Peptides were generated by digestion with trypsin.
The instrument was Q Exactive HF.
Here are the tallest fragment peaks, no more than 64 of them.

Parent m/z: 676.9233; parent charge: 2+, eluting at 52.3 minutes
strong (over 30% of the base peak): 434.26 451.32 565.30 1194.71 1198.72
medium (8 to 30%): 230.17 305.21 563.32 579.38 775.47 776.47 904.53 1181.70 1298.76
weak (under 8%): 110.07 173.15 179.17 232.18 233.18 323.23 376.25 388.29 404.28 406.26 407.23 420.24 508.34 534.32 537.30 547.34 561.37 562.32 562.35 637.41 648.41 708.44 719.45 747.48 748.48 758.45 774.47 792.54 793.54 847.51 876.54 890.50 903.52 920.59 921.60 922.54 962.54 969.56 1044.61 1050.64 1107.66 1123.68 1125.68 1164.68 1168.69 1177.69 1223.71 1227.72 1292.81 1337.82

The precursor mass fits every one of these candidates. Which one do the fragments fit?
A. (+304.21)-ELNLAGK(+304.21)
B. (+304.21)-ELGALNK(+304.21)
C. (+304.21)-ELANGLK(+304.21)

Select A ((+304.21)-ELNLAGK(+304.21)). The b and y ions that match come to 6 for A, 3 for B and 3 for C.

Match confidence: 0.90
Marked peaks: b(1) = 434.26, y(1) = 451.32, y(3) = 579.38, intact tag = 305.21, b(2) = 547.34, y(3)-17 = 562.35, a(1) = 406.26, b(4) = 774.47, y(2) = 508.34, y(3)-18 = 561.37